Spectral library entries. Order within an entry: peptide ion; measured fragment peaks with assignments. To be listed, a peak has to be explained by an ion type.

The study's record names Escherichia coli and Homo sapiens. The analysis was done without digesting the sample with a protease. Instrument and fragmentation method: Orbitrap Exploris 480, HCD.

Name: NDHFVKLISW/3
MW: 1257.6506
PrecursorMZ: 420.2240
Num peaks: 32
110.071 17 immonium H
120.081 7 immonium F
159.092 100 immonium W
187.086 10 y1-H2O+
202.082 3 a2+
205.097 55 y1+
230.077 3 b2+
274.119 5 y2-H2O+
292.129 33 y2+
349.126 10 b3-H2O+
350.111 7 b3-NH3+
367.136 18 b3+
371.189 8 b6++
384.204 3 internal HFV
400.162 3 internal DHF
427.729 10 b7++
442.303 4 internal KLIS
475.762 5 b8-NH3++
484.271 4 b8++
486.207 5 a4+
497.179 7 b4-NH3+
514.204 28 b4+
519.279 4 b9-NH3++
585.279 3 a5+
596.245 6 b5-NH3+
613.273 33 b5+
646.392 3 y5+
724.347 3 b6-NH3+
741.370 10 b6+
836.444 7 b7-H2O+
837.428 7 b7-NH3+
854.453 11 b7+
Probability: 99%

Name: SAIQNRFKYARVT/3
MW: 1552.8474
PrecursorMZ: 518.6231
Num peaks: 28
120.081 8 immonium F
131.082 55 a2+
136.076 12 immonium Y
159.077 30 b2+
242.150 4 internal IQ
272.162 4 b3+
446.273 8 y4+
489.614 10 y12+++
489.948 11 y12+++ 13C
512.294 4 y8-NH3++
512.624 4 parent-H2O+++
512.954 5 parent-H2O+++ 13C
520.801 4 y8++
546.311 6 internal NRFK
569.317 5 y9-NH3++
577.826 29 y9++
609.336 25 y5+
632.848 5 y10-H2O++
633.341 22 y10-NH3++
641.854 100 y10++
689.884 11 y11-NH3++
698.396 97 y11++
725.400 4 y12-NH3++
733.915 16 y12++
734.417 19 y12++ 13C
737.429 5 y6+
777.429 6 parent++
884.500 5 y7+
Probability: 99%